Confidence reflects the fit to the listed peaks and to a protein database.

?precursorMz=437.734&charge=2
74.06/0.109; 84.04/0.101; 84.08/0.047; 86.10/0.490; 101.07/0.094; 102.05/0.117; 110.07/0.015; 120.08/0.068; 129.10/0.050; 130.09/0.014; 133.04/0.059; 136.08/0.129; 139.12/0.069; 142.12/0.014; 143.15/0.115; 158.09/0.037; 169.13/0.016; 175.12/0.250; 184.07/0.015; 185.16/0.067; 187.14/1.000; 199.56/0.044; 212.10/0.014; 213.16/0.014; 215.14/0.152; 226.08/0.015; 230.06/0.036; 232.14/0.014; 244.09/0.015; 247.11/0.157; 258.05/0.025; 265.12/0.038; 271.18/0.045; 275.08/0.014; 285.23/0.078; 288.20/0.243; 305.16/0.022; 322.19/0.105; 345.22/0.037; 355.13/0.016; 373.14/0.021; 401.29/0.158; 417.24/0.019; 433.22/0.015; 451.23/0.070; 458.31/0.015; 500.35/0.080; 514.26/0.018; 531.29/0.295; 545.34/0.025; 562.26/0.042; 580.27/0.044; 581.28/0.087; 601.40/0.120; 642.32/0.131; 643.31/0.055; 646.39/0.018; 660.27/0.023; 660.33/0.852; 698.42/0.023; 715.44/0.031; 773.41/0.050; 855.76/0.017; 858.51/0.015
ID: TLENELR
Match confidence: about even
Other contenders: TLENEIR [about even]
I/L variants: identical fragment masses.
Precursor neutral mass: 873.453 Da
Peak identities, taking the likeliest candidate:
- y(1), 175.12
- y(2), 288.20
- y(3), 417.24
- y(4), 531.29
- y(5), 660.33
- y(6), 773.41
- b(2), 215.14
- y(1)-NH3, 158.09
- y(2)-NH3, 271.18
- y(4)-NH3, 514.26
- y(5)-H2O, 642.32
- y(5)-NH3, 643.31
- a(1), 74.06
- a(2), 187.14
- int EN-H2O, 226.08
- int EN, 244.09
- int ENE-H2O, 355.13
- int ENE, 373.14
- immonium E-H2O, 84.04
- immonium L/I, 86.10
- immonium E, 102.05

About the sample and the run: The sample material stems from Schistosoma mansoni. Sample details: material: esophageal fragment of adult worm; time: adult, 45 days after mouse infection. The protein sample was treated with trypsin for digestion. For these measurements the instrument was Q Exactive HF.